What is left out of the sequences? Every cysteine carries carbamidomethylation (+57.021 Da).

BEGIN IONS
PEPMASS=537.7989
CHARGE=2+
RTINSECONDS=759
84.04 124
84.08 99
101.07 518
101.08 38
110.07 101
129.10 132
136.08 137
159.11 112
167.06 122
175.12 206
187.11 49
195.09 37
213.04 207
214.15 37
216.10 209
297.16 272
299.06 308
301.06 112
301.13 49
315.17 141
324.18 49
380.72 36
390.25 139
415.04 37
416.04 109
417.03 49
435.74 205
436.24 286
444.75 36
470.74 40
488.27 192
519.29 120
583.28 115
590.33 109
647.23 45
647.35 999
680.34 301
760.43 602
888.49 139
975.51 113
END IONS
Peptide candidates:
* VSQLGAESKR | 0.99
Elemental formula: C44H79N15O16; Calculated monoisotopic mass: 1073.5829 Da; Intensity explained: 71%; Precursor neutral mass: 1073.583 Da; Order not fixed by the main ion series: S8-K9
Labelled peaks: imm. E-18 (84.04); imm. K-17 (84.08); imm. Q (101.07); a2 (159.11); y1 (175.12); b2 (187.11); int(SQ) (216.10); b3-18 (297.16); b3 (315.17); y6(2+) (324.18); y7(2+) (380.72); y3 (390.25); y8-18(2+) (435.74); y8-17(2+) (436.24); y8(2+) (444.75); y9(2+) (488.27); y4 (519.29); y5 (590.33); y6 (647.35); y7 (760.43); y8 (888.49); y9 (975.51)

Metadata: The sample under study is from Dreissena polymorpha. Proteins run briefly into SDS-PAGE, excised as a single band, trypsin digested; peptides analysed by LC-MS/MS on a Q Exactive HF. Digestion enzyme: trypsin.